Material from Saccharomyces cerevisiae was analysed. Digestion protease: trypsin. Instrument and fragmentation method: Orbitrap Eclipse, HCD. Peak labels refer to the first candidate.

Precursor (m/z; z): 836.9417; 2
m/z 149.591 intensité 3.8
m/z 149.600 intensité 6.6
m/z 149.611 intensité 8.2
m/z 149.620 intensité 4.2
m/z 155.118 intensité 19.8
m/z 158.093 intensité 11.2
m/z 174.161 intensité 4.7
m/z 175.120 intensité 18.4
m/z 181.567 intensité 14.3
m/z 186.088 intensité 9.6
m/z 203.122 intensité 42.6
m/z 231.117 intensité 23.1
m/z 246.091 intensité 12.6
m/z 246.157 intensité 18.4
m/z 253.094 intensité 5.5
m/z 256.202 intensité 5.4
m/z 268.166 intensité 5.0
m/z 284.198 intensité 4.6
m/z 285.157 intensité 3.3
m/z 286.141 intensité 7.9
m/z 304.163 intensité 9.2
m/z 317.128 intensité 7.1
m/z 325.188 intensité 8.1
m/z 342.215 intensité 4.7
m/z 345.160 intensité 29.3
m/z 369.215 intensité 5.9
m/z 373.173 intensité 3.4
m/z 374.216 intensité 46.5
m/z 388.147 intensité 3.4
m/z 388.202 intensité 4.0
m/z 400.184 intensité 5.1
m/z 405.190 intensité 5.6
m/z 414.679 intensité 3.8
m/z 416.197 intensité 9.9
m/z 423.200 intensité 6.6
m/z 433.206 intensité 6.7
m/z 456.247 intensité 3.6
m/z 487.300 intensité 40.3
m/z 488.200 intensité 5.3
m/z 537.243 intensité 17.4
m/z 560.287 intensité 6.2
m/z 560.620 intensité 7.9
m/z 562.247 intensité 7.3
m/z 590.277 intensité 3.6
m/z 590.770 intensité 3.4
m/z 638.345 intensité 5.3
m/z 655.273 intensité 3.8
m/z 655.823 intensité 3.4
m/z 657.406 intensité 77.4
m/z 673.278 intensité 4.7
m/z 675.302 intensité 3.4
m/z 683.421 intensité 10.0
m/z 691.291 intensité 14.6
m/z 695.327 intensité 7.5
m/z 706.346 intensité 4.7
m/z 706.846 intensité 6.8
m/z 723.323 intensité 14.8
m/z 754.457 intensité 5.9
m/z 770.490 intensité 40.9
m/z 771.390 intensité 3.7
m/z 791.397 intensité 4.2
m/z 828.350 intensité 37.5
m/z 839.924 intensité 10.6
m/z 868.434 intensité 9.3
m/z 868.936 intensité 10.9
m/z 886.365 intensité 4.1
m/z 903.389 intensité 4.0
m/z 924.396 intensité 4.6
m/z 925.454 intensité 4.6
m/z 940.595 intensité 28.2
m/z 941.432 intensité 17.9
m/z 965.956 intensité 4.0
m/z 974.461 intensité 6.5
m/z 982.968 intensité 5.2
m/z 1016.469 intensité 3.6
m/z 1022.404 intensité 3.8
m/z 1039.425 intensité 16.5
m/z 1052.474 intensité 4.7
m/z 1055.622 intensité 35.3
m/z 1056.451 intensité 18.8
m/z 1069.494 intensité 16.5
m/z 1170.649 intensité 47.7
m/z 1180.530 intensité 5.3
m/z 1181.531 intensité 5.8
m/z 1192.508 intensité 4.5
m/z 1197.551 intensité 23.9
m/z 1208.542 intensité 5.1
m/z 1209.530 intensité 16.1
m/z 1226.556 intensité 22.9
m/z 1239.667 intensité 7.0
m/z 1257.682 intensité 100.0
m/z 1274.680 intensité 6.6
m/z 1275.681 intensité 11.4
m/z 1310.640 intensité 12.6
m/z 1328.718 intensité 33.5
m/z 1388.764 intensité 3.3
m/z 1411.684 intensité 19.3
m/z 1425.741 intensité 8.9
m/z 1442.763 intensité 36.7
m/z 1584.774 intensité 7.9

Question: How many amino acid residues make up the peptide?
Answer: The peptide is 14 residues long.

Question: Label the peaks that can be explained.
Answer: 175.120 is y1; 246.157 is y2; 374.216 is y3; 487.300 is y4; 657.406 is y5; 770.490 is y6; 940.595 is y7; 1055.622 is y8; 1170.649 is y9; 1257.682 is y10; 1328.718 is y11; 1442.763 is y12; 231.117 is b2; 345.160 is b3; 416.197 is b4; 903.389 is b8; 1016.469 is b9; 158.093 is y1-NH3; 1239.667 is y10-H2O; 1425.741 is y12-NH3; 886.365 is b8-NH3; 203.122 is a2; 388.202 is a4; 186.088 is int. NA; 246.091 is int. MN; 256.202 is int. K(+42.01)I-CO; 284.198 is int. K(+42.01)I; 286.141 is int. DK(+42.01); 317.128 is int. MNA; 388.147 is int. NASD; 488.200 is int. SDDK(+42.01)

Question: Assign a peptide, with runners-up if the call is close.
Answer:
1) VMNASDDK(+42.01)IK(+42.01)IQAR	0.90

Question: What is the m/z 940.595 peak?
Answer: At m/z 940.595 the ion is y7, which denotes the last 7 residues (KIKIQAR), charge 1+.